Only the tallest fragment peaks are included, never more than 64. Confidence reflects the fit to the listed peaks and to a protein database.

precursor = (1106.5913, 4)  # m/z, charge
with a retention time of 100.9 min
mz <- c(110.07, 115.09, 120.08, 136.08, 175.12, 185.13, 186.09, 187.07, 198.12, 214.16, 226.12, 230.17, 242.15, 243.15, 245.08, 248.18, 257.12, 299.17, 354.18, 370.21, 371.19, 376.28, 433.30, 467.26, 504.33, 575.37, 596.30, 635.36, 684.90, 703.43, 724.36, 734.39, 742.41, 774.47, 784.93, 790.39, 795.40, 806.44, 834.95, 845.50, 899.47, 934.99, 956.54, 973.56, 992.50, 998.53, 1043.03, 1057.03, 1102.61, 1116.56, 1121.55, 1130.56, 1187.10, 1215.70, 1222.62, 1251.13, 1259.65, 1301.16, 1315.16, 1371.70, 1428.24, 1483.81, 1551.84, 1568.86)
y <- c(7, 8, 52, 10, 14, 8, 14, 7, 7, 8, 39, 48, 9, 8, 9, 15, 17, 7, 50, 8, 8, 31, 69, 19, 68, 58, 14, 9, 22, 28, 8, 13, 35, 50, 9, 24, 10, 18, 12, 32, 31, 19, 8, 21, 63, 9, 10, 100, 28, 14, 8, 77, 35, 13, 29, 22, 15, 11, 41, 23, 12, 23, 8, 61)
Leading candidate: [TMT6plex]-TSAWDRPILVDQGEADEFLAGQLLPQQLEQAAQAAGK[TMT6plex]
Assignment confidence: 99%
Modifications: a TMT 6/10/11-plex tag on the N-terminus and a TMT 6/10/11-plex tag on K37
Formula: C190[13C]8H314N50[15N]2O62
Calculated mass: 4422.3225 Da
Backbone bonds with an ion: 27 of 36
Order not fixed by the main ion series: T1-D5, R6-L9, P25-Q27
Marked peaks:
120.08  immonium F
185.13  internal-LA
186.09  internal-QG
187.07  internal-GE
198.12  internal-PQ-CO
214.16  internal-QL-CO
226.12  internal-PQ
230.17  intact tag
242.15  internal-QL
245.08  internal-DE
257.12  internal-QQ
299.17  internal-GQL
354.18  internal-PQQ
370.21  internal-QQL
371.19  internal-QLE
376.28  y1
433.30  y2
467.26  internal-LPQQ
504.33  y3
575.37  y4
596.30  internal-PQQLE
635.36  b9^2+
684.90  b10^2+
703.43  y5
724.36  internal-PQQLEQ
742.41  b11^2+
774.47  y6
784.93  y13^2+
790.39  b5
806.44  b12^2+
834.95  b13^2+
845.50  y7
899.47  b14^2+
934.99  b15^2+
956.54  y8-NH3
973.56  y8
992.50  b16^2+
1057.03  b17^2+
1102.61  y9
1121.55  b18-H2O^2+
1130.56  b18^2+
1187.10  b19^2+
1215.70  y10
1222.62  b20^2+
1251.13  b21^2+
1315.16  b22^2+
1371.70  b23^2+
1428.24  b24^2+
1483.81  b11
1551.84  y13-NH3
1568.86  y13

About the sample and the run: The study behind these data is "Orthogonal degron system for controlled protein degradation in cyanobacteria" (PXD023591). Taxonomy: Synechococcus elongatus PCC 7942 = FACHB-805. The digestion used trypsin.